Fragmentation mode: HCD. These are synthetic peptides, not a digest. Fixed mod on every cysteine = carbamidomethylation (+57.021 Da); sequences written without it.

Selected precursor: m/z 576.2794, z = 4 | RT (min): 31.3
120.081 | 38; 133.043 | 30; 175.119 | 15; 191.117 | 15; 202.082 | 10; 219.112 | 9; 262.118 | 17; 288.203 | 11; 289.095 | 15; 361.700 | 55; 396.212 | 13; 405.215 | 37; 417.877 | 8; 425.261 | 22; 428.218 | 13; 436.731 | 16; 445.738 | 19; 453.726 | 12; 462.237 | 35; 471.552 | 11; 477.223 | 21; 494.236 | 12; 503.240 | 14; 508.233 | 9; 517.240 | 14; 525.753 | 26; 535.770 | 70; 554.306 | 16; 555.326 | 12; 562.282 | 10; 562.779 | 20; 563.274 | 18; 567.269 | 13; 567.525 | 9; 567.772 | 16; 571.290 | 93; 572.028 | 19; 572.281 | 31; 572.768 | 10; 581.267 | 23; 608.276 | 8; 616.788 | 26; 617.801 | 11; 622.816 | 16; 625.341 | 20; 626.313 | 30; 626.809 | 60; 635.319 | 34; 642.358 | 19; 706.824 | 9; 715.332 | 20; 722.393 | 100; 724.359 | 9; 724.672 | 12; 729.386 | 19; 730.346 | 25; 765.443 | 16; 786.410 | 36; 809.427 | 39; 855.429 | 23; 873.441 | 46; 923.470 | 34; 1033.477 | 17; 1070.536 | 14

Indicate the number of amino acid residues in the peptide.
21 amino acid residues.

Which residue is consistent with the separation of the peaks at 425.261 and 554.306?
The match is glutamate (E): gap 129.045, residue mass 129.043.

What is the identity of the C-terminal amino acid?
Arginine, symbol R.

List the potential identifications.
1) LGDRLSSGSCQAFNSPAEHLR - secure, 99%

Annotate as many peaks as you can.
722.393 y6; 571.290 y10++; 535.770 y9++; 626.809 y11-NH3++; 361.700 y6++; 873.441 b9; 809.427 y7; 120.081 imm. F; 405.215 y7++; 786.410 b8; 462.237 y8++; 923.470 y8; 635.319 y11++; 572.281 p-NH3++++ iso1; 626.313 y11-H2O++; 133.043 imm. C(cam); 616.788 b12++; 730.346 y20+++; 581.267 b11++; 855.429 b9-H2O; 425.261 y3; 477.223 y12+++; 715.332 y12++; 625.341 y5; 562.779 y10-NH3++; 642.358 b6; 572.028 p-NH3++++; 729.386 b7; 1033.477 b10; 262.118 internal FN; 554.306 y4; 289.095 internal CQ; 191.117 internal AF-CO; 175.119 y1; 1070.536 y9; 517.240 b10++; 428.218 b9-H2O++; 396.212 y7-H2O++; 453.726 y8-NH3++; 555.326 b5; 288.203 y2; 202.082 internal NS; 562.282 y10-H2O++; 706.824 y12-NH3++; 508.233 b10-H2O++; 219.112 internal AF; 608.276 b12-NH3++

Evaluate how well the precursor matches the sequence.
Theoretical m/z = 576.2803, thus error = -1.5 ppm.

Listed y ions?
y1, y2, y3, y4, y5, y6, y7, y8, y9, y10, y11, y12 and y20.

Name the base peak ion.
Assignment for m/z 722.393: y6, i.e. the last 6 residues (PAEHLR), charge 1+.

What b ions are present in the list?
b5, b6, b7, b8, b9, b10, b11 and b12.